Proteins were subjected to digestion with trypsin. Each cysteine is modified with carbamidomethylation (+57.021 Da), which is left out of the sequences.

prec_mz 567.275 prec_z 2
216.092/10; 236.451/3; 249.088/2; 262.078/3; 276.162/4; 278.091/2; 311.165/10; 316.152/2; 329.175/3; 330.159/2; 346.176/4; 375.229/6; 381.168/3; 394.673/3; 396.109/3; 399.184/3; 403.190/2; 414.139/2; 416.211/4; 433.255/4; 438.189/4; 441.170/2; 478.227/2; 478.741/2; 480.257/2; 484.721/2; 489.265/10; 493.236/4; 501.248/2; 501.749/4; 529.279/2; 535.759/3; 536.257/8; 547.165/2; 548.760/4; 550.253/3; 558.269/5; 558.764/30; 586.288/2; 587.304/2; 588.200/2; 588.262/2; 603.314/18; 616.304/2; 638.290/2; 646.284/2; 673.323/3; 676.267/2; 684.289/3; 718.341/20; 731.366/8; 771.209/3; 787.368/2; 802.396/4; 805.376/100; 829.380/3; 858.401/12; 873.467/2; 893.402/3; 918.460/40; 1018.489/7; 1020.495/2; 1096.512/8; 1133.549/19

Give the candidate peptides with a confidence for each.
NTLSDNGGVTR
Confidence: high, 99%

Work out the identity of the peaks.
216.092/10 b2; 236.451/3 unassigned; 249.088/2 unassigned; 262.078/3 unassigned; 276.162/4 y2; 278.091/2 unassigned; 311.165/10 b3-H2O; 316.152/2 unassigned; 329.175/3 b3; 330.159/2 unassigned; 346.176/4 unassigned; 375.229/6 y3; 381.168/3 unassigned; 394.673/3 y8-NH3^2; 396.109/3 unassigned; 399.184/3 b4-NH3; 403.190/2 y8^2; 414.139/2 unassigned; 416.211/4 b4; 433.255/4 unassigned; 438.189/4 unassigned; 441.170/2 unassigned; 478.227/2 unassigned; 478.741/2 unassigned; 480.257/2 unassigned; 484.721/2 unassigned; 489.265/10 y5; 493.236/4 unassigned; 501.248/2 y10-H2O^2; 501.749/4 y10-NH3^2; 529.279/2 unassigned; 535.759/3 unassigned; 536.257/8 unassigned; 547.165/2 unassigned; 548.760/4 unassigned; 550.253/3 unassigned; 558.269/5 prec-H2O^2; 558.764/30 prec-NH3^2; 586.288/2 y6-NH3; 587.304/2 unassigned; 588.200/2 unassigned; 588.262/2 unassigned; 603.314/18 y6; 616.304/2 unassigned; 638.290/2 unassigned; 646.284/2 unassigned; 673.323/3 unassigned; 676.267/2 unassigned; 684.289/3 b7-H2O; 718.341/20 y7; 731.366/8 unassigned; 771.209/3 unassigned; 787.368/2 y8-H2O; 802.396/4 unassigned; 805.376/100 y8; 829.380/3 unassigned; 858.401/12 b9; 873.467/2 unassigned; 893.402/3 unassigned; 918.460/40 y9; 1018.489/7 unassigned; 1020.495/2 unassigned; 1096.512/8 unassigned; 1133.549/19 prec

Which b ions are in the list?
b2, b3, b4 and b9.

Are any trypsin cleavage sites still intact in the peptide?
None were missed.

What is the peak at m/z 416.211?
At m/z 416.211: b4, corresponding to the first 4 residues (NTLS), charge 1+.

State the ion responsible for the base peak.
m/z 805.376 is y8: the last 8 residues (SDNGGVTR), charge 1+.